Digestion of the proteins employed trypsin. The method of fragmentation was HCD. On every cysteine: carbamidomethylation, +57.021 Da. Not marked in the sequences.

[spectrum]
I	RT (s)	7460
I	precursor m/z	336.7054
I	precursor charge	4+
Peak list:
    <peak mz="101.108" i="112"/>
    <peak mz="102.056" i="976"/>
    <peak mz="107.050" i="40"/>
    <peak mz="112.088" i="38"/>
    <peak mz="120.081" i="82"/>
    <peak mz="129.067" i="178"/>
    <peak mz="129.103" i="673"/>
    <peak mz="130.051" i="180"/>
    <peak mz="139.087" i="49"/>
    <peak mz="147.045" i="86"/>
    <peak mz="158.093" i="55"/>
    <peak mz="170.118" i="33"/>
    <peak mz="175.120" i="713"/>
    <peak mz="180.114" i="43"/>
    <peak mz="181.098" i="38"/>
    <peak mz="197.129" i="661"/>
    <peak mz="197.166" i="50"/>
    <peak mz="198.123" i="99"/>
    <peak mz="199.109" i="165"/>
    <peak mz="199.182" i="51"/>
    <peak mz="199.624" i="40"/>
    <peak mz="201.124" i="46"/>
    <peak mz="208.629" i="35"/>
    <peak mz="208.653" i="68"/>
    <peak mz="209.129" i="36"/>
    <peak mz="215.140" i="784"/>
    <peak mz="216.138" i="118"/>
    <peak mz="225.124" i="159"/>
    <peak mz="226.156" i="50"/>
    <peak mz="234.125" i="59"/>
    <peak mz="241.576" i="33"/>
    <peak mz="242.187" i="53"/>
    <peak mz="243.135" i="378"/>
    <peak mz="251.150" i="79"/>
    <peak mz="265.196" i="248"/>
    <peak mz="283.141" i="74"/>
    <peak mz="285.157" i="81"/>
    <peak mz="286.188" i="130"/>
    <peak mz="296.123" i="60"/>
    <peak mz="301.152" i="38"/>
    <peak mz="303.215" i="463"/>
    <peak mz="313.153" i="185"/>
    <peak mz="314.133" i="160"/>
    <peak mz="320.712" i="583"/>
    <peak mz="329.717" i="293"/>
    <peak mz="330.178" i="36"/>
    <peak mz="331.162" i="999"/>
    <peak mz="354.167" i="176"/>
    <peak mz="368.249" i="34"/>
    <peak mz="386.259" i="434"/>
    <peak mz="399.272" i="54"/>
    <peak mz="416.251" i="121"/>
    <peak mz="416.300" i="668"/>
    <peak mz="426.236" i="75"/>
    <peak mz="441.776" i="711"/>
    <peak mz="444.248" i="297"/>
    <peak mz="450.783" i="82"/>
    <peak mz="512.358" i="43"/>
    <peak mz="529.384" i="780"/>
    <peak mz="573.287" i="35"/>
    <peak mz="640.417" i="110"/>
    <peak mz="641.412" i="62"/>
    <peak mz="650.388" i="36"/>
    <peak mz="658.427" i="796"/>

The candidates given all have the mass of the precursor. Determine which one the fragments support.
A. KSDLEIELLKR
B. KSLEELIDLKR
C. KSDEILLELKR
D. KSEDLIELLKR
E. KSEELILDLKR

A, which is KSDLEIELLKR. Totals of matched b and y ions: 14 for A, 5 for B, 10 for C, 11 for D and 5 for E.

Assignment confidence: 0.99
Fragment assignments:
y(1)	175.12
y(2)	303.22
y(3)	416.30
y(3)^2	208.65
y(4)	529.38
y(4)^2	265.20
y(5)	658.43
y(5)^2	329.72
y(6)^2	386.26
y(7)^2	450.78
b(2)	216.14
b(3)	331.16
b(4)	444.25
b(5)	573.29
y(1)-17	158.09
y(2)-17	286.19
y(3)-17	399.27
y(4)-17	512.36
y(5)-18	640.42
y(5)-18^2	320.71
y(7)-18^2	441.78
b(2)-18	198.12
b(2)-17	199.11
b(3)-18	313.15
b(3)-17	314.13
b(4)-18	426.24
a(1)	101.11
a(4)	416.25
internal LE-28	215.14
internal LE-18	225.12
internal LK	242.19
internal LE	243.14
immonium E	102.06
immonium R-17	112.09